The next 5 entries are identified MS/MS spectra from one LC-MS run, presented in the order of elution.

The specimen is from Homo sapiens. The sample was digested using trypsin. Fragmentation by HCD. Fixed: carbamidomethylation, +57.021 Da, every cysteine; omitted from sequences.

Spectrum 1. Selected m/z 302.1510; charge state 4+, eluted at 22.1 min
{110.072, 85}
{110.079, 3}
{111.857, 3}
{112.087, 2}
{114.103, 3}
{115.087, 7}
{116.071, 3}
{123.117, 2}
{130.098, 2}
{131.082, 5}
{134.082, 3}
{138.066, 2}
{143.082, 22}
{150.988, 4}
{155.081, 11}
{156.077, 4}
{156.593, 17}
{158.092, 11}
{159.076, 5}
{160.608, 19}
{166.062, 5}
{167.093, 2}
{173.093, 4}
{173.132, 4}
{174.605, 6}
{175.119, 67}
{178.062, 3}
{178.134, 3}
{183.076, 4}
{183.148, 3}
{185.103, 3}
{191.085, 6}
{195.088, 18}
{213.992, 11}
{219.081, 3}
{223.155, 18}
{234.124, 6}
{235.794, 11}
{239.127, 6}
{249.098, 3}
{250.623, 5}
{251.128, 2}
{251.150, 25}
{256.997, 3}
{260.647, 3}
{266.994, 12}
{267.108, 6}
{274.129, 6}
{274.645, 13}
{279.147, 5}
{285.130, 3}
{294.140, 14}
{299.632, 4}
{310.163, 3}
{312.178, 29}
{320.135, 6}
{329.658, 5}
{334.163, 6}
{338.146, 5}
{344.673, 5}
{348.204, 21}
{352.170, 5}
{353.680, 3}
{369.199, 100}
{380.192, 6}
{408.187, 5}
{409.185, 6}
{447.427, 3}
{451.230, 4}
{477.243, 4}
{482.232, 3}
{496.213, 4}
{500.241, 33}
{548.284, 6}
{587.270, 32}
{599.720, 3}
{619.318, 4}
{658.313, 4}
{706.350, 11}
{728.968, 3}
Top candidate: PLHEAASMGHR, 0.99
Modifications: none
Error: -1.8 ppm
Cleavages seen: 8 of 10
Order not fixed by the main ion series: P1-H3
Fragment annotation: 175.119 is y1+ +R, 312.178 is y2+ +H, 156.593 is y2++, 369.199 is y3+ +G, 185.103 is y3++, 500.241 is y4+ +M, 250.623 is y4++, 587.270 is y5+ +S, 294.140 is y5++, 658.313 is y6+ +A, 329.658 is y6++, 348.204 is b3+ +PLH, 174.605 is b3++, 477.243 is b4+ +E, 239.127 is b4++, 548.284 is b5+ +A, 274.645 is b5++, 619.318 is b6+ +A, 310.163 is b6++, 706.350 is b7+ +S, 353.680 is b7++, 158.092 is y1-NH3+, 352.170 is y3-NH3+, 482.232 is y4-H2O+, 285.130 is y5-H2O++, 344.673 is b7-H2O++, 183.148 is a2+, 115.087 is int AA-CO, 131.082 is int AS-CO, 143.082 is int AA, 159.076 is int AS, 167.093 is int GH-CO, 191.085 is int SM-CO, 195.088 is int GH, 219.081 is int SM, 223.155 is int LH-CO, 249.098 is int HE-H2O, 251.150 is int LH, 267.108 is int HE, 320.135 is int HEA-H2O, 338.146 is int HEA, 380.192 is int LHE, 409.185 is int HEAA, 451.230 is int LHEA, 110.072 is imm(H), 112.087 is imm(R-NH3)

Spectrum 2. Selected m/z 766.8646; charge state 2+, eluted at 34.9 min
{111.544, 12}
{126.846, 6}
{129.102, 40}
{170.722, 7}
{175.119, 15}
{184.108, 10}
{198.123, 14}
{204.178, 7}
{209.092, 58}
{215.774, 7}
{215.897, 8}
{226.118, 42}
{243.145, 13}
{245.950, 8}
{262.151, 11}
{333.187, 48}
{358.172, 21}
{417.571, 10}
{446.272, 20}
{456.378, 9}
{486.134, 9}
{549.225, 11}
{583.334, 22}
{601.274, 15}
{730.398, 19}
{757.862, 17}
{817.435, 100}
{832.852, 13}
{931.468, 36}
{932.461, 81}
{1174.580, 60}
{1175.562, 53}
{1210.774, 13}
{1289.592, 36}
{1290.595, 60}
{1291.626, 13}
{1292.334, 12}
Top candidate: NKDGWN[Deamidated]SFHIASR, 0.99
Modifications: deamidation on N6
Error: -1.4 ppm
Cleavages seen: 10 of 12
Order not fixed by the main ion series: N1-K2, G4-W5
Fragment annotation: 175.119 is y1+ +R, 262.151 is y2+ +S, 333.187 is y3+ +A, 446.272 is y4+ +I, 583.334 is y5+ +H, 730.398 is y6+ +F, 817.435 is y7+ +S, 932.461 is y8+ +N[Deamidated], 1175.562 is y10+ +GW, 1290.595 is y11+ +D, 243.145 is b2+ +NK, 358.172 is b3+ +D, 601.274 is b5+ +GW, 226.118 is b2-NH3+, 757.862 is prec-H2O++

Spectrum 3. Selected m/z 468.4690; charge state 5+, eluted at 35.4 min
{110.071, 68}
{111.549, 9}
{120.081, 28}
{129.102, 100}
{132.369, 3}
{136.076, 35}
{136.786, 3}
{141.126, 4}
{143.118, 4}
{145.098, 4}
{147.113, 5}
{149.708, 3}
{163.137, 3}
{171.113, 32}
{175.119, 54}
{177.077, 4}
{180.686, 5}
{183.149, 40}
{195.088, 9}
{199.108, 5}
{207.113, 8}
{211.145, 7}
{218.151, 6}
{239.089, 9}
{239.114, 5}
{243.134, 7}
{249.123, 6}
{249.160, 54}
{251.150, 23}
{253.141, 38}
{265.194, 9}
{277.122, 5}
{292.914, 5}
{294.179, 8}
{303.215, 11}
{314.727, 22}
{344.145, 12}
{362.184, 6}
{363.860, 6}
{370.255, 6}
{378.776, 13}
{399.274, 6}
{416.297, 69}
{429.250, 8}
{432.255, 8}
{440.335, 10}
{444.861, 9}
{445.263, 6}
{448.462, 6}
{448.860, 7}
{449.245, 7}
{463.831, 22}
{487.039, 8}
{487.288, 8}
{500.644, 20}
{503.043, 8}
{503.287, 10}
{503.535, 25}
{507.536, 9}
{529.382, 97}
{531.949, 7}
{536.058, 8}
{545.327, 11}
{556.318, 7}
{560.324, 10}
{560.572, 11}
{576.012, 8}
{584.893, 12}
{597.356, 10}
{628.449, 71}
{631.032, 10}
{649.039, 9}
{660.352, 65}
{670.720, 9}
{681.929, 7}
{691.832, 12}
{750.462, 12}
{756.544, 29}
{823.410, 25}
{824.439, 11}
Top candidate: TPLHTAAM[Oxidation]HGHLEAVKVLLKR, 0.99
Modifications: oxidation on M8
Error: -0.7 ppm
Cleavages seen: 11 of 20
Order not fixed by the main ion series: T1-P2, L3-M8, G10-H11, L12-E13, A14-V15
Fragment annotation: 175.119 is y1+ +R, 303.215 is y2+ +K, 416.297 is y3+ +L, 529.382 is y4+ +L, 265.194 is y4++, 628.449 is y5+ +V, 314.727 is y5++, 756.544 is y6+ +K, 378.776 is y6++, 463.831 is y8++ +AV, 584.893 is y10++ +LE, 681.929 is y12++ +GH, 750.462 is y13++ +H, 500.644 is y13+++, 199.108 is b2+ +TP, 399.274 is y3-NH3+, 294.179 is b3-H2O+, 171.113 is a2+, 183.149 is int PL-CO, 195.088 is int HG, 211.145 is int PL, 239.114 is int HT, 243.134 is int LE, 251.150 is int LH, 110.071 is imm(H)

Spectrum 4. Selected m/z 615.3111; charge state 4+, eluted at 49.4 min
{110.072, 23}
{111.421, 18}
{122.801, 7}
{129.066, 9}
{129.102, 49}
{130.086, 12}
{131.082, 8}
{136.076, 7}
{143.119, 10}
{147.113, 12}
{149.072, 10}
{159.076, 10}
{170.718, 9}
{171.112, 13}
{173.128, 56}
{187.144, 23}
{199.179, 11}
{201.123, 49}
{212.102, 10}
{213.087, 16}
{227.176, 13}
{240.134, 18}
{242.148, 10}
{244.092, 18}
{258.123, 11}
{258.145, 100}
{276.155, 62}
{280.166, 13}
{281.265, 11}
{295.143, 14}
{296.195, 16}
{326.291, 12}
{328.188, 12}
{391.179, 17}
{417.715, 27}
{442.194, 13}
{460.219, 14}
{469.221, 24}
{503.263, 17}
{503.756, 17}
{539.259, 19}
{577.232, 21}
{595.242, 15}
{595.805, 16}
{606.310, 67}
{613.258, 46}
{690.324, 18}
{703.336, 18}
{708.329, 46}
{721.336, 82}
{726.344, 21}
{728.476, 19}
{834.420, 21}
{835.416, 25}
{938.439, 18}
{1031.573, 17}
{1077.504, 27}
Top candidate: EGHTSTIQTLLSLGADIN[Deamidated]SKDEK, 0.90
Modifications: deamidation on N18
Error: -3.3 ppm
Cleavages seen: 10 of 22
Order not fixed by the main ion series: E1-T6, Q8-S12, G14-D16, S19-K20
Fragment annotation: 147.113 is y1+ +K, 276.155 is y2+ +E, 391.179 is y3+ +D, 606.310 is y5+ +SK, 721.336 is y6+ +N[Deamidated], 834.420 is y7+ +I, 417.715 is y7++, 1077.504 is y10+ +GAD, 539.259 is y10++, 595.805 is y11++ +L, 613.258 is b6+, 726.344 is b7+ +I, 129.102 is y1-H2O+, 130.086 is y1-NH3+, 258.145 is y2-H2O+, 295.143 is y5-NH3++, 703.336 is y6-H2O+, 595.242 is b6-H2O+, 708.329 is b7-H2O+, 469.221 is b9-H2O++, 159.076 is a2+, 129.066 is int GA, 143.119 is int LG-CO, 171.112 is int LG, 173.128 is int LS-CO, 199.179 is int LL-CO, 201.123 is int LS, 227.176 is int LL, 242.148 is int IQ, 244.092 is int GAD, 110.072 is imm(H)

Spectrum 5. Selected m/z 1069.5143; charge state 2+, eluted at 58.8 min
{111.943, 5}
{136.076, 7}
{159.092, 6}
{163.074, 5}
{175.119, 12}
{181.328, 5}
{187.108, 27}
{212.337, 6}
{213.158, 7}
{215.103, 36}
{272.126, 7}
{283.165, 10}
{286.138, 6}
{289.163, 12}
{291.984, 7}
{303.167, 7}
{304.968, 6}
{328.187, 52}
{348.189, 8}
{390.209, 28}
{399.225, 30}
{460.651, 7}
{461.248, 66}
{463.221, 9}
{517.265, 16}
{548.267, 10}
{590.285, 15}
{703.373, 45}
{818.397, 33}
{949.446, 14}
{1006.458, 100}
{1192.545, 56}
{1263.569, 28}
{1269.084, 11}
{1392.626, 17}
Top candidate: DVLAYLAEAWGMDIEATNR, 0.99
Modifications: none
Error: -0.4 ppm
Cleavages seen: 15 of 18
Order not fixed by the main ion series: D1-V2, Y5-A7
Fragment annotation: 175.119 is y1+ +R, 289.163 is y2+ +N, 390.209 is y3+ +T, 461.248 is y4+ +A, 590.285 is y5+ +E, 703.373 is y6+ +I, 818.397 is y7+ +D, 949.446 is y8+ +M, 1006.458 is y9+ +G, 1192.545 is y10+ +W, 1263.569 is y11+ +A, 1392.626 is y12+ +E, 215.103 is b2+ +DV, 328.187 is b3+ +L, 399.225 is b4+ +A, 187.108 is a2+, 213.158 is int VL, 272.126 is int AEA, 348.189 is int LAY, 136.076 is imm(Y), 159.092 is imm(W)